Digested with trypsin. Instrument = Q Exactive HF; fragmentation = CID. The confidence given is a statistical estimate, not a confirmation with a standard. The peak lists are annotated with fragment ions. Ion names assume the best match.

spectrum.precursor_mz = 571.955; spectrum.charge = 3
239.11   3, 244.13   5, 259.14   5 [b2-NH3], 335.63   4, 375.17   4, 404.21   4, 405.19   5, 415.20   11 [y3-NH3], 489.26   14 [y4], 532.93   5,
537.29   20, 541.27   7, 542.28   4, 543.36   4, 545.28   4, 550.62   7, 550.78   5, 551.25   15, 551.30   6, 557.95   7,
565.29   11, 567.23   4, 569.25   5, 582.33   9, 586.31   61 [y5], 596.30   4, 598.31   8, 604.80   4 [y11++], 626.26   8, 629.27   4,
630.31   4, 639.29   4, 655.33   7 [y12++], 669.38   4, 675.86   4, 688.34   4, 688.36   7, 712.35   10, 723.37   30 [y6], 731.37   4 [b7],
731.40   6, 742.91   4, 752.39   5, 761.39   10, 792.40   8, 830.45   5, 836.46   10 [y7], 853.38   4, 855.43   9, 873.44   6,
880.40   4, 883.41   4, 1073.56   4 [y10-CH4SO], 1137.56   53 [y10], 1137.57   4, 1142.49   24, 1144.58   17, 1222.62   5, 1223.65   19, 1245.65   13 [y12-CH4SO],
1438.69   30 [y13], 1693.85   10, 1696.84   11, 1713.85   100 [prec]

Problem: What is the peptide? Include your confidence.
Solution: KFETAPGM[Oxidation]IHPGAWR
Estimated confidence: 99%

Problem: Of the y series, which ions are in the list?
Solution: y4, y5, y6, y7, y10, y11, y12 and y13.

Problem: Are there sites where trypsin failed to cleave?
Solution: After K1; 1 in total.

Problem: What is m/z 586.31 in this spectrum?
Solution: m/z 586.31 corresponds to y5, i.e. the last 5 residues (PGAWR), charge 1+.

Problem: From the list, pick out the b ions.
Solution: b7.